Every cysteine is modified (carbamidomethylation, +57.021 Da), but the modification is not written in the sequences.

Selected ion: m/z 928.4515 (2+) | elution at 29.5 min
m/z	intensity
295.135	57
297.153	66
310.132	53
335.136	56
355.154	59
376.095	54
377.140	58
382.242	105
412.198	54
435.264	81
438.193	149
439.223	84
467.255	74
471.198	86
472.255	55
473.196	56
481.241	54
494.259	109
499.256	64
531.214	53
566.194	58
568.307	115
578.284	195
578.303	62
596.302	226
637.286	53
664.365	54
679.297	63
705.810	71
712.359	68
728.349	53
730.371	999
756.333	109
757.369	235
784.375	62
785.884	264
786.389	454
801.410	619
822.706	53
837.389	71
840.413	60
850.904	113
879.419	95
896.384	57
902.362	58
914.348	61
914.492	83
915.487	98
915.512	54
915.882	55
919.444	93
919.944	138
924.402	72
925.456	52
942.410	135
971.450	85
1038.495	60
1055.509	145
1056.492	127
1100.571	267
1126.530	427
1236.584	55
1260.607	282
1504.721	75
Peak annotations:
730.371  y7
801.410  y8
914.492  y9
1100.571  y10
1260.607  y11
757.369  y14++
785.884  y15++
596.302  b7
756.333  b8
942.410  b9
1126.530  b11
712.359  y7-H2O
784.375  y8-NH3
578.284  b7-H2O
924.402  b9-H2O
568.307  a7
919.444  parent-H2O++
919.944  parent-NH3++
786.389  y15++ iso1
Putative IDs:
  VGEGPGVCWLAPEQTAGK (90%)
Mods: only the fixed ones | Elemental formula: C81H126N22O26S | Mass error: -2.7 ppm | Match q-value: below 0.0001 | Protein: Aminopeptidase B (Rnpep, Q8VCT3) | Location: 144-161 | Observed mass: 1854.888 Da | Residues whose order the peaks leave open: V1-E3, P5-V7, P12-K18

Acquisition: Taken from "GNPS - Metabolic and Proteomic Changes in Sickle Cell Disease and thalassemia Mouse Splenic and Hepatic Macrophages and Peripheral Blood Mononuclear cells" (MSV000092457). The sample was taken from Mus musculus. Recorded for this sample: material: spleen macrophages; health: beta-thalassemia; genotype: Hbbth3/+ (heterozygous beta1/beta2 globin deletion). Enzyme used for proteolysis: trypsin. The experiment used timsTOF Pro 2 as its mass spectrometer.